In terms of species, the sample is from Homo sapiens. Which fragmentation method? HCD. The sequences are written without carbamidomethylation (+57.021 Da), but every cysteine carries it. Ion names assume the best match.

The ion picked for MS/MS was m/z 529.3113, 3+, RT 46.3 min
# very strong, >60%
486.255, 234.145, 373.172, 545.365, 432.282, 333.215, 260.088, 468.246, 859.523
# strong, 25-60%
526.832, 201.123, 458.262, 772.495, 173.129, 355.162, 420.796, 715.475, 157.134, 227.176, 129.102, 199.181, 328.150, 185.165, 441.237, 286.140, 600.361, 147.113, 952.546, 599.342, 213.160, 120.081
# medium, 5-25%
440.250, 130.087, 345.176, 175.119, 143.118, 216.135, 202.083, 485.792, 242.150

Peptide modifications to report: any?
None.

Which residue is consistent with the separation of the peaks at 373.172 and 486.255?
Peak-to-peak difference 113.083; matches leucine or isoleucine (L/I), residue mass 113.084.

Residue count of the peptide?
Length: 16 residues.

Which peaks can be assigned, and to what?
- y1, 147.113
- y2, 234.145
- y3, 333.215
- y4, 432.282
- y5, 545.365
- y7, 715.475
- y8, 772.495
- y9, 859.523
- b2, 201.123
- b4, 373.172
- b5, 486.255
- b6, 599.342
- y1-H2O, 129.102
- y1-NH3, 130.087
- y2-H2O, 216.135
- b4-H2O, 355.162
- b5-H2O, 468.246
- a2, 173.129
- a4, 345.176
- a5, 458.262
- internal-LV-CO, 185.165
- internal-LL-CO, 199.181
- internal-SGG, 202.083
- internal-LV, 213.160
- internal-LL, 227.176
- internal-LQ, 242.150
- internal-SGD, 260.088
- internal-GDL, 286.140

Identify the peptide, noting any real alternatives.
LSGDLLQSGGLLVVSK
Posterior probability: 0.99

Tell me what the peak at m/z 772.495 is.
The identity of the m/z 772.495 peak is y8: the last 8 residues (GGLLVVSK), charge 1+.

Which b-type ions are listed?
b2, b4, b5 and b6.

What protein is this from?
Prostamide/prostaglandin F synthase (PRXL2B, Q8TBF2), residues 138 to 153.